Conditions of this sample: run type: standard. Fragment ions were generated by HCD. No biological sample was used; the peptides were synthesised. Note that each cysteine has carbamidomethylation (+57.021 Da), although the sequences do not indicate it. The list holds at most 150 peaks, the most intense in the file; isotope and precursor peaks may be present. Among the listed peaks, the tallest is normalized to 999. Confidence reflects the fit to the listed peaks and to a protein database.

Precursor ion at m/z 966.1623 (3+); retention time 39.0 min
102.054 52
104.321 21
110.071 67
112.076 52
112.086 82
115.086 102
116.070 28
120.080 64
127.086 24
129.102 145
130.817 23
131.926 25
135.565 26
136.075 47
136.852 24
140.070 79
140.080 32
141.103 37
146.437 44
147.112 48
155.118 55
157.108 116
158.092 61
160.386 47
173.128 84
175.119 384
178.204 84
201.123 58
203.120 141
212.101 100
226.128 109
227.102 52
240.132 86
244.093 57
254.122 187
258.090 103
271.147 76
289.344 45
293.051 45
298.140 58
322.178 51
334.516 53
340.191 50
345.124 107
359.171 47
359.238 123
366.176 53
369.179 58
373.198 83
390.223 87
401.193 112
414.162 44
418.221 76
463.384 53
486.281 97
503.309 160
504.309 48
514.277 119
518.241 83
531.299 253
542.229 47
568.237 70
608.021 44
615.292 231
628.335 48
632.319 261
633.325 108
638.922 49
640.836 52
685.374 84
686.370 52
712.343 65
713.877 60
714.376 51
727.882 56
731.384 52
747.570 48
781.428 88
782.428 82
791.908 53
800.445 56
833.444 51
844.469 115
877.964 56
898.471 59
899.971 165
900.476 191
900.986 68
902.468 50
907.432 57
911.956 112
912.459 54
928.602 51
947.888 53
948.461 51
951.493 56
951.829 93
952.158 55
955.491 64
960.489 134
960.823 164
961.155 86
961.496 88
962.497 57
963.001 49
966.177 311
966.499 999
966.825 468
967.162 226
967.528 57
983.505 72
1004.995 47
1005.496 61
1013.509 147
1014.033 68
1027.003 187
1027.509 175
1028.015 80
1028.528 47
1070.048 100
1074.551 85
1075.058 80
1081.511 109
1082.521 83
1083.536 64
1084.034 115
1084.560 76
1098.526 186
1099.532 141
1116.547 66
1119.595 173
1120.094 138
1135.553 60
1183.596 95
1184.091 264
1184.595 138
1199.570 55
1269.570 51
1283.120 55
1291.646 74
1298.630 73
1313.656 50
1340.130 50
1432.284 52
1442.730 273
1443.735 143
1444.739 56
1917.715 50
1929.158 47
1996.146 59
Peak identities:
- 175.12: y1
- 632.32: y5
- 731.38: y6
- 844.47: y7
- 1074.55: y9
- 1442.73: y13
- 899.97: y16++
- 1183.60: y22++
- 1313.66: y24++
- 271.15: b2
- 418.22: b3
- 531.30: b4
- 685.37: b6
- 983.51: b9
- 1098.53: b10
- 1199.57: b11
- 1298.63: b12
- 727.88: b13++
- 911.96: b17++
- 1027.00: b19++
- 157.11: y1-H2O
- 158.09: y1-NH3
- 518.24: y4-NH3
- 615.29: y5-NH3
- 955.49: y8-H2O
- 254.12: b2-NH3
- 401.19: b3-NH3
- 514.28: b4-NH3
- 1081.51: b10-NH3
- 390.22: a3
- 503.31: a4
- 960.49: parent-NH3+++
- 173.13: internal-TV-CO
- 201.12: internal-TV
- 212.10: internal-PN
- 240.13: internal-PAA
- 258.09: internal-PC
- 345.12: internal-PCS
- 366.18: internal-PGPN
- 414.16: internal-PNSD
- 568.24: internal-PGPNSD
- 102.05: imm E
- 112.09: imm R-NH3
- 120.08: imm F
- 504.31: a4 13C
- 633.33: y5 13C
- 900.48: y16++ 13C
- 912.46: b17++ 13C
- 960.82: parent-NH3+++ 13C
- 961.16: parent-NH3+++ 13C2
- 961.50: parent-NH3+++ 13C3
- 1027.51: b19++ 13C
- 1028.02: b19++ 13C2
- 1082.52: b10-NH3 13C
- 1099.53: b10 13C
- 1184.09: y22++ 13C
- 1184.60: y22++ 13C2
- 1443.74: y13 13C
- 1444.74: y13 13C2
Proposed sequence: RNFLPGPNSDTVRPAAETELVPCSLR
Match confidence: secure
Calculated monoisotopic mass: 2895.4661 Da
Precursor mass error: -0.4 ppm
Explained intensity: 48%
Bond coverage: 14 of 25
Measured neutral mass: 2895.465 Da
Order not fixed by the main ion series: R1-N2, P5-G6, P7-S9, P14-E17, T18-E19, P22-L25